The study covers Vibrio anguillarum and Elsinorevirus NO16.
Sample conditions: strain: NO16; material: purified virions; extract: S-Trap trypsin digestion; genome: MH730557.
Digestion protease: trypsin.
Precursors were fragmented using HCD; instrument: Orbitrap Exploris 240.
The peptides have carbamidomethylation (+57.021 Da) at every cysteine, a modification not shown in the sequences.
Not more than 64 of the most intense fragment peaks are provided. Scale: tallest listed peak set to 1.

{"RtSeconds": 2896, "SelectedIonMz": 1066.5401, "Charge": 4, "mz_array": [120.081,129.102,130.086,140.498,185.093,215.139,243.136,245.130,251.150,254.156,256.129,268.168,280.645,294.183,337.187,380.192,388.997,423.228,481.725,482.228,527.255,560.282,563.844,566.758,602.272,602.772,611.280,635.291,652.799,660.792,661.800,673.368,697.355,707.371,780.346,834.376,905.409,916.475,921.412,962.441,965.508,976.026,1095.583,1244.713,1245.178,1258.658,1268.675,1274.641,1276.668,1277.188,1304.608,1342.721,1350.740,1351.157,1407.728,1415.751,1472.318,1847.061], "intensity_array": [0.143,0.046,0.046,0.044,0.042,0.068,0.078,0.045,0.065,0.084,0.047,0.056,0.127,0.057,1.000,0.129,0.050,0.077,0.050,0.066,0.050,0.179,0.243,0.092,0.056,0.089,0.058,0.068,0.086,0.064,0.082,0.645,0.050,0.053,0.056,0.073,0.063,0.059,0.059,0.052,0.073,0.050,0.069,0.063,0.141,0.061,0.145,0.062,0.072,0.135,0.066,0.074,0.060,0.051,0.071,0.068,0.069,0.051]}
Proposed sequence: MPSFSNVAAGSTATLEFPLGLSYHFLHLYFTGVTLAQM[Oxidation]K
Assignment confidence: 60%
Peaks accounted for: 120.08 -> immonium F, 423.23 -> y8-H2O++, 834.38 -> b8, 1276.67 -> y22++, 905.41 -> b9, 1274.64 -> y11, 707.37 -> y6, 962.44 -> b10, 129.10 -> y1-H2O, 130.09 -> y1-NH3